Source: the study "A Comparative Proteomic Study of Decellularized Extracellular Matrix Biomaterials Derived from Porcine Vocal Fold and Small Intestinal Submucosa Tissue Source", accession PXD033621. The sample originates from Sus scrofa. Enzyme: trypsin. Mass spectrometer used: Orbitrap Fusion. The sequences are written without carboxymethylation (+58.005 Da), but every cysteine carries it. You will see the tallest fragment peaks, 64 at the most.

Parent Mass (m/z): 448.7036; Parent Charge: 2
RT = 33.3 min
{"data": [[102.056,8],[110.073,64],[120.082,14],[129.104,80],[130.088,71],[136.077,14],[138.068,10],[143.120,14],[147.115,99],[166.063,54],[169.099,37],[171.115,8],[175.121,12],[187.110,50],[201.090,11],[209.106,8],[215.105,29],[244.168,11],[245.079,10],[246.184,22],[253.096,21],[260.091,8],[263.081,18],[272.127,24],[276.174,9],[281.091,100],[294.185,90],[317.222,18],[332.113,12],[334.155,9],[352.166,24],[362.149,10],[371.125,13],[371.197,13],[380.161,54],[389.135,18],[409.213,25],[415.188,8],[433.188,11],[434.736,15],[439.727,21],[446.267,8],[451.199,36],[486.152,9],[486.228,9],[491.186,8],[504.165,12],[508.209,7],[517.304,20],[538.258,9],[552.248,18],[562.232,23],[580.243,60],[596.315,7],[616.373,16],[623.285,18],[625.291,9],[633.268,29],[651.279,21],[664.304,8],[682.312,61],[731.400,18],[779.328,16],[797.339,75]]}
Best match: VDGSEDFK
Confidence: near certain, 99%
Modifications: none
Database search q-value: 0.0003
Protein's organism: Sus scrofa
Annotated peaks:
* 102.056 = imm E
* 120.082 = imm F
* 129.104 = y1-18
* 130.088 = y1-17
* 147.115 = y1
* 187.110 = a2
* 215.105 = b2
* 260.091 = DGS internal
* 272.127 = b3
* 276.174 = y2-18
* 294.185 = y2
* 332.113 = SED internal
* 389.135 = DGSE internal
* 409.213 = y3
* 538.258 = y4
* 625.291 = y5
* 664.304 = y6-18
* 682.312 = y6
* 779.328 = y7-18
* 797.339 = y7